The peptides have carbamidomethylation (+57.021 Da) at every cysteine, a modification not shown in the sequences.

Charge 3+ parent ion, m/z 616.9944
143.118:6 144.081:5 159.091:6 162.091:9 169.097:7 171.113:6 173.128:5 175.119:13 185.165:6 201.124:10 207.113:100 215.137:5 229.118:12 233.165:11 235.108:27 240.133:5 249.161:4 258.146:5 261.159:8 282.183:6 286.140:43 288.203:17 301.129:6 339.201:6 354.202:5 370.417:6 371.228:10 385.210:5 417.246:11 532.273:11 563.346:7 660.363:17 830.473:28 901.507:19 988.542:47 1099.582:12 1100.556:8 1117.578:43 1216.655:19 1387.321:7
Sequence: SFIGDLVESAGLKDELR
Match probability: 99%
Not ruled out: -
Formula: C81H133N21O28; Calculated monoisotopic mass: 1847.9629 Da; Precursor error: -0.8 ppm; Bond coverage: 11 of 16; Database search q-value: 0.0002; From protein: Phosphoacetylglucosamine mutase (MMYC01_202343, A0A175WE09); Organism: Madurella mycetomatis; Order not fixed by the main ion series: S1-F2, I3-L6, G11-L12
Peak assignments: a2 207.113; y9 988.542; int. IGD 286.140; y10 1117.578; y7 830.473; b2 235.108; y8 901.507; y11 1216.655; y5 660.363; y2 288.203; y1 175.119; int. DL 229.118; y10-H2O 1099.582; int. FI-CO 233.165; y3 417.246; y4 532.273; int. DL-CO 201.124; int. FI 261.159; y10-NH3 1100.556; int. IG-CO 143.118; int. IG 171.113; int. GDLV 385.210

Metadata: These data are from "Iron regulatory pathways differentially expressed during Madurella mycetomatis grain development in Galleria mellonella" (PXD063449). The sample was sourced from Madurella mycetomatis. Recorded for this sample: strain: MM55; material: mycelia; treatment: iron limitation; time: 7 days; medium: iron-deplete yeast nitrogen base with glucose and glutamine, pH 6.5; extract: SDS lysate, FASP tryptic digest. The sample was digested using trypsin. Setup: Q Exactive, HCD.